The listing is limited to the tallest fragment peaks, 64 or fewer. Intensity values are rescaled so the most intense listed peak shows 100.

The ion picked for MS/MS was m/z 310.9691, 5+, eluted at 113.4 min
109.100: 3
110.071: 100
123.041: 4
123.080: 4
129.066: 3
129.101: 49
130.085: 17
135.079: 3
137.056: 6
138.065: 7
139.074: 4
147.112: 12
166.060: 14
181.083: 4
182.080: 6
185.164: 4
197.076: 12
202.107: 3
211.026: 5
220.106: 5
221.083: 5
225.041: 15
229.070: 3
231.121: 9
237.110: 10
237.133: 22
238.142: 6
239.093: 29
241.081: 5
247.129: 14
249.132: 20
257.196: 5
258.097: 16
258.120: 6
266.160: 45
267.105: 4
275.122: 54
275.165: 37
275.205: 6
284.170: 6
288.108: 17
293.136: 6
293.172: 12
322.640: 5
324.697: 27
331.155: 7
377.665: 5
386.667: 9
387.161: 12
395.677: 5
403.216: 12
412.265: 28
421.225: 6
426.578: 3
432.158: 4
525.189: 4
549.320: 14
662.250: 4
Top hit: KHHEEEIVHHKK (0.99)
Modifications: none
Elemental formula: C68H107N23O19
Precursor error: -1.4 ppm
Protein: ATPase inhibitor, mitochondrial (ATP5IF1, F6ZXX7)
Residues: 72-83
Stretches of unproven order: K1-H2
Explained peaks: Imm-H at 110.071, y1-H2O at 129.101, y1-NH3 at 130.085, b3 3+ at 135.079, y1 at 147.112, internal-VH at 237.133, internal-HH-CO at 247.129, b2-NH3 at 249.132, y2-H2O at 257.196, b4-NH3 2+ at 258.120, b2 at 266.160, internal-HE at 267.105, internal-HH at 275.122, y4 2+ at 275.165, y2 at 275.205, b5-NH3 2+ at 322.640, y5 2+ at 324.697, b5 2+ at 331.155, b6-H2O 2+ at 386.667, b6-NH3 2+ at 387.161, b6 2+ at 395.677, b3 at 403.216, y3 at 412.265, internal-HEEE at 525.189, y4 at 549.320

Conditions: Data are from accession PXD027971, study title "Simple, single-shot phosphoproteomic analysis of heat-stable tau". The study covers Macaca mulatta and Rattus norvegicus. Experimental condition: material: dorsolateral prefrontal cortex; time: 7 years of age; age group: young; extract: heat-stable fraction, TiO2 phosphopeptide enrichment. Digestion enzyme: trypsin. Measured on Q Exactive.